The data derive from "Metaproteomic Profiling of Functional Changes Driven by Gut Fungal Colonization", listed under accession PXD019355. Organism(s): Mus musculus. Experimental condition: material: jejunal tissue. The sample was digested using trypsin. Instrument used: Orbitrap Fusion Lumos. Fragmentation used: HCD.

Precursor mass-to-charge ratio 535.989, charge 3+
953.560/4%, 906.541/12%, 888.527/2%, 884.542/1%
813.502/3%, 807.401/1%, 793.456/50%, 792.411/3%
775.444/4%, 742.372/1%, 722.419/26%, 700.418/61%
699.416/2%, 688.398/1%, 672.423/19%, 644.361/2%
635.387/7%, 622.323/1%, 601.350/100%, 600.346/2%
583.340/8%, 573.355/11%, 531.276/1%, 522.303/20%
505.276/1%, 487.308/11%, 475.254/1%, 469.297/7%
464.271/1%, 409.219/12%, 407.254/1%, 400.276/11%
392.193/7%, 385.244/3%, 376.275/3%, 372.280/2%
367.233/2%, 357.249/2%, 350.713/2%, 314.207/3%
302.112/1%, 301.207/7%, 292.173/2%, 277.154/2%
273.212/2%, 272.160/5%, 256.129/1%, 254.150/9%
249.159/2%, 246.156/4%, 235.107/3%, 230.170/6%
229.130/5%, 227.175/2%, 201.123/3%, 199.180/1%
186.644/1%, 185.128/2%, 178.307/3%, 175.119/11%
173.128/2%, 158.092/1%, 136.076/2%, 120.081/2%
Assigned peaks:
m/z 175.119: y1 +R
m/z 246.156: y2 +A
m/z 409.219: y3 +Y
m/z 522.303: y4 +I
m/z 635.387: y5 +L
m/z 722.419: y6 +S
m/z 793.456: y7 +A
m/z 906.541: y8 +I
m/z 301.207: b1 +[TMT6plex]-A
m/z 400.276: b2 +V
m/z 487.308: b3 +S
m/z 601.350: b4 +N
m/z 700.418: b5 +V
m/z 813.502: b6 +I
m/z 884.542: b7 +A
m/z 158.092: y1-17
m/z 229.130: y2-17
m/z 392.193: y3-17
m/z 505.276: y4-17
m/z 775.444: y7-18
m/z 888.527: y8-18
m/z 469.297: b3-18
m/z 583.340: b4-18
m/z 953.560: b8-18
m/z 273.212: a1
m/z 372.280: a2
m/z 573.355: a4
m/z 672.423: a5
m/z 173.128: internal SL-28
m/z 185.128: internal IA
m/z 199.180: internal LI-28
m/z 201.123: internal SL
m/z 227.175: internal LI
m/z 235.107: internal YA
m/z 249.159: internal IY-28
m/z 254.150: internal IAS-18
m/z 272.160: internal IAS
m/z 277.154: internal IY
m/z 314.207: internal SLI
m/z 385.244: internal IASL
m/z 136.076: immonium Y
m/z 230.170: whole tag
First choice: [TMT6plex]-AVSNVIASLIYAR (near certain)
PTMs: a TMT 6/10/11-plex tag on the N-terminus
Share of listed intensity explained: 92%
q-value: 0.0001
Taxon: Mus musculus